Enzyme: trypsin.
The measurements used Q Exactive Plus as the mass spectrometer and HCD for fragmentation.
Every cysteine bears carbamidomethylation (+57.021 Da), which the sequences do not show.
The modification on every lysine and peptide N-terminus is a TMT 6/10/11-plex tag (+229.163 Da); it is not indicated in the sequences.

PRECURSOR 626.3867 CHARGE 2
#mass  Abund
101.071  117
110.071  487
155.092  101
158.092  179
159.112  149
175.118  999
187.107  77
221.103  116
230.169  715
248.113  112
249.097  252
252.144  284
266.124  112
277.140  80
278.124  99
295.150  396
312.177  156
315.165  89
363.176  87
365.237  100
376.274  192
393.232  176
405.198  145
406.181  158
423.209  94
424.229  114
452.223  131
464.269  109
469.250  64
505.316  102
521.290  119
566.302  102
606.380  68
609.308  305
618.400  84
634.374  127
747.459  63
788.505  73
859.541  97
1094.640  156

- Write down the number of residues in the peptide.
  7 residues.

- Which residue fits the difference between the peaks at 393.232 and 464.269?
  Spacing 71.037 -> alanine (A), residue mass 71.037.

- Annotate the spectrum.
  [(376.274, "y(1)"), (505.316, "y(2)"), (618.400, "y(3)"), (788.505, "y(5)"), (859.541, "y(6)"), (393.232, "b(1)"), (464.269, "b(2)"), (521.290, "b(3)"), (634.374, "b(4)"), (747.459, "b(5)"), (365.237, "a(1)"), (606.380, "a(4)"), (230.169, "whole tag")]

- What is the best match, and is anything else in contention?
  #1 YAGLLEK (secure, 99%)